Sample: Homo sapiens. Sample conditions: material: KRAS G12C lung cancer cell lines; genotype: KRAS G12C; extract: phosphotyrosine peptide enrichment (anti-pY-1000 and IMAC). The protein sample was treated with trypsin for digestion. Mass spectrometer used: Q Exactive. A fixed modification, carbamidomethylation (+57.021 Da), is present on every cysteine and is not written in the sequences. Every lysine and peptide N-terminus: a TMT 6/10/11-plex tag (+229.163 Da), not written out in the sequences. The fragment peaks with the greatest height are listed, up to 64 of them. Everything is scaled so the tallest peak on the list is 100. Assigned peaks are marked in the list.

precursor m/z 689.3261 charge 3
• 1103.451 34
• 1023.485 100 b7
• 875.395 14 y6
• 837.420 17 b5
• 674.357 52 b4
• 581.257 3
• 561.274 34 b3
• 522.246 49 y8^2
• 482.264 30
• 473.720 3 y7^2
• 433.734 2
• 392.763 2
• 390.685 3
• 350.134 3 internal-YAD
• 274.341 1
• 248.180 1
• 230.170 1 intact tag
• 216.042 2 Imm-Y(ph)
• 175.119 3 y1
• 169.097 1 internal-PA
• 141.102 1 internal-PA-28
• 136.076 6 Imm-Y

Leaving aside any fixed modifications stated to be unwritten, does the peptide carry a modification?
Yes, report phosphorylation on Y11.

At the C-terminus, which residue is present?
R = arginine.

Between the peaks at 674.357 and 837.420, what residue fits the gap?
The gap equals 163.063 and corresponds to tyrosine (Y), which has a residue mass of 163.063.

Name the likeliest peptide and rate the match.
SEDIYADPAAY(ph)VMRR, near certain

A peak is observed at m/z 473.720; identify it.
It is y7^2 at m/z 473.720: the last 7 residues (AAYVMRR), charge 2+.

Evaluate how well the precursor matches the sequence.
theoretical_mz=689.3254; error=+1.1 ppm.

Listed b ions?
b3, b4, b5 and b7.